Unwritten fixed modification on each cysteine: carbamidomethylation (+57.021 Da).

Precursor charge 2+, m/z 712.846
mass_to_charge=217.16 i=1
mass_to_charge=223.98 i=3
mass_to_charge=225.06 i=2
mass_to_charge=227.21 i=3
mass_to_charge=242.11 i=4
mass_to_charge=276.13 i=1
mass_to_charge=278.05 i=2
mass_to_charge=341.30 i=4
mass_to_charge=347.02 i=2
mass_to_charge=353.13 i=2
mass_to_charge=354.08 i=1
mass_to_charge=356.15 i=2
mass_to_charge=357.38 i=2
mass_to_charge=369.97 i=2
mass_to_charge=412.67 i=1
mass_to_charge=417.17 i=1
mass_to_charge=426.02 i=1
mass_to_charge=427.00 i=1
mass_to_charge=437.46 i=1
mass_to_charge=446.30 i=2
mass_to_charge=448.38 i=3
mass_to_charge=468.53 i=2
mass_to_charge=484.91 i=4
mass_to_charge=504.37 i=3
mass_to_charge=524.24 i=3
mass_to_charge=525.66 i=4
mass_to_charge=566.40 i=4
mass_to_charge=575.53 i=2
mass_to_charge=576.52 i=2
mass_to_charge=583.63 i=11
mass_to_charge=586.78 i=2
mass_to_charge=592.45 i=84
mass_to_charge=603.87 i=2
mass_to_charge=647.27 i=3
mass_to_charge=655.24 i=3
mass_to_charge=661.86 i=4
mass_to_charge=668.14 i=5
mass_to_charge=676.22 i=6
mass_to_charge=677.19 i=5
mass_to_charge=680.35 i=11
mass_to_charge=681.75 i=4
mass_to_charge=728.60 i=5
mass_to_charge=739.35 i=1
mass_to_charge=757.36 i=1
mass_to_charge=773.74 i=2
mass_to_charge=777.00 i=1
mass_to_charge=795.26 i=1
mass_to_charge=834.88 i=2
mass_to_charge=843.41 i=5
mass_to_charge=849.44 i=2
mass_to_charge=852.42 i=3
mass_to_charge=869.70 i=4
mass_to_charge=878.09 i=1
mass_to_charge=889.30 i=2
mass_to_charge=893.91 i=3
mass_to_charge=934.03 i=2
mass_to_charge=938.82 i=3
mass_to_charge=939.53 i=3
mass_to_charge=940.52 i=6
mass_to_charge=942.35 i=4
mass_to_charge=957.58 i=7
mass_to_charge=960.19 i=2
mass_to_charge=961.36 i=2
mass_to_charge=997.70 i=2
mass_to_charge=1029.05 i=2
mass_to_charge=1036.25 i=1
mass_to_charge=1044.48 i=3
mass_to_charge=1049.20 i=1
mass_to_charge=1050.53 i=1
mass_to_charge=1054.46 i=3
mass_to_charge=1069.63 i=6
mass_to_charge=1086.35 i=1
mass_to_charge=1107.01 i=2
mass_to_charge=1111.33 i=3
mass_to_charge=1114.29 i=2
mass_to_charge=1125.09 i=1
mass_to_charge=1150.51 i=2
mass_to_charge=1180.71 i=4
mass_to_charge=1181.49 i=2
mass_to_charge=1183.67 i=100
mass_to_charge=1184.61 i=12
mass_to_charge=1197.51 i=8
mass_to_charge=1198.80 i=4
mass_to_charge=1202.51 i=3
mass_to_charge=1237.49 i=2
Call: QIPENYTMTATR 99%
Mods: none
Calculated mass: 1423.6766 Da
Intensity explained: 57%
Bond coverage: 5 of 11
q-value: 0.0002
Protein match: Probable tRNA sulfurtransferase (thiI, O34595)
Residues: 254-265
Taxon: Bacillus subtilis
Labelled peaks:
b2	242.11
y4	448.38
y10-18^2+ or y10-17^2+	583.63
y10^2+	592.45
y6	680.35
y7	843.41
y8-18	939.53
y8-17	940.52
y8	957.58
y10	1183.67
y10 iso1	1184.61

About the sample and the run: The sample under study is from Bacillus subtilis subsp. subtilis str. 168. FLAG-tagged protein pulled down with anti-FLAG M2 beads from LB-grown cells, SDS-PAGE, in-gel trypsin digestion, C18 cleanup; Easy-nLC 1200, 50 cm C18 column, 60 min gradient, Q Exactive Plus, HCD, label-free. Conditions of this sample: strain: 168; material: cells; medium: LB; extract: anti-FLAG affinity pull-down, in-gel tryptic digest. Proteins were cut into peptides with trypsin. Acquired on Q Exactive Plus. Fragment masses are of low resolution, good to about 0.5 m/z.